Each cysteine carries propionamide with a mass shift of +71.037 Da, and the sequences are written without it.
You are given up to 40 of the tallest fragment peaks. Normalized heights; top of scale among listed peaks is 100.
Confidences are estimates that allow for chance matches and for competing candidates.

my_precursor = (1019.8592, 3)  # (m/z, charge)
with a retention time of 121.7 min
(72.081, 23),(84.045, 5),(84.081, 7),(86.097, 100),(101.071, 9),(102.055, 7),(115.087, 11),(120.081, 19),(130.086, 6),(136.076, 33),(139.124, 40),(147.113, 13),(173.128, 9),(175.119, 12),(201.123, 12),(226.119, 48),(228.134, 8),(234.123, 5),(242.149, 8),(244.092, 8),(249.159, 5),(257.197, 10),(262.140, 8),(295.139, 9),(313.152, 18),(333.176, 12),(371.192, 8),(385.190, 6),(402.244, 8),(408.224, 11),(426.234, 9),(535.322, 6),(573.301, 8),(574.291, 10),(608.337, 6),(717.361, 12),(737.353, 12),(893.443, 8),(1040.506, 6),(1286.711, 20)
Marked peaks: imm L/I (86.10); int AGP (226.12); imm Y (136.08); imm V (72.08); b13 (1286.71); imm F (120.08); y1 (147.11); y6 (717.36); y3 (333.18); int NE (244.09); y2 (262.14); b3 (228.13); imm K-NH3 (84.08); imm E (102.06); y1-NH3 (130.09); int PCL (385.19); b6 (535.32); imm E-H2O (84.05)
Putative peptide: VAGPPILNPIANEIYLNFESSTPCLADK - 0.90
Monoisotopic mass: 3056.5529 Da; Mass error: +0.9 ppm; From protein: Cation-independent mannose-6-phosphate receptor (IGF2R, P11717); Location: 1727-1754
Looks chimeric with: VTPQSLFILFGVYGDVQR (2+, m/z 1020.05): y1 (175.12); b2 (201.12); y3 (402.24); b4 (426.23); y5 (574.29); y6 (737.35); y8 (893.44)

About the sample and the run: Biological source: Homo sapiens. Conditions of this sample: strain: SH-SY5Y; material: cell lysate tryptic digest (pooled, untreated cells); treatment: none (unconverted control digest); dose: none. Digested with trypsin. Analysis was carried out on Q Exactive.